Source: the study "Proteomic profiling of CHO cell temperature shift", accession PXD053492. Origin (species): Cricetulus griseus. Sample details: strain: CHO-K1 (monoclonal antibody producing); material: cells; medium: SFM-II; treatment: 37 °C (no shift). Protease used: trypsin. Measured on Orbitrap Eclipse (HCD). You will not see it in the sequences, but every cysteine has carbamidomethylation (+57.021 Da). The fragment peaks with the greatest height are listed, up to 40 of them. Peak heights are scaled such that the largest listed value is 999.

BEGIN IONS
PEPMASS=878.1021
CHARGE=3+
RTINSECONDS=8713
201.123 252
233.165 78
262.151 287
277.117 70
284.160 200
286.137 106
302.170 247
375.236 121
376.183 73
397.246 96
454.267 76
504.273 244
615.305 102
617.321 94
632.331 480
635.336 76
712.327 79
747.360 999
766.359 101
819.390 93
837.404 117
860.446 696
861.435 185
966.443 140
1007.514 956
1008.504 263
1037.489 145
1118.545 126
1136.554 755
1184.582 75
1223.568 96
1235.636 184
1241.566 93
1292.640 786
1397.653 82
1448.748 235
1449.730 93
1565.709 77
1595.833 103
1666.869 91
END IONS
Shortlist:
#1 SLTLGYMAEAFGVGVEFIDQELSR - very strong, 99%
Modifications: none | Formula: C118H182N28O38S | Monoisotopic mass: 2631.2891 Da | Backbone bonds with an ion: 18 of 23 | Source protein: 26S proteasome non-ATPase regulatory subunit 6 (Psmd6, G3HIS0) | Residues whose order the peaks leave open: S1-L2, L4-Y6, M7-A8, S23-R24
Ion assignments:
201.123 → b2
262.151 → y2
277.117 → internal-EF
284.160 → b3-H2O
286.137 → internal-GVE
302.170 → b3
375.236 → y3
376.183 → internal-VEF
397.246 → b4-H2O
454.267 → b5-H2O
504.273 → y4
615.305 → y5-NH3
617.321 → b6-H2O
632.331 → y5
635.336 → b6
747.360 → y6
837.404 → b8
860.446 → y7
966.443 → b9
1007.514 → y8
1037.489 → b10
1118.545 → y9-H2O
1136.554 → y9
1184.582 → b11
1223.568 → b12-H2O
1235.636 → y10
1241.566 → b12
1292.640 → y11
1397.653 → b14
1448.748 → y13
1595.833 → y14
1666.869 → y15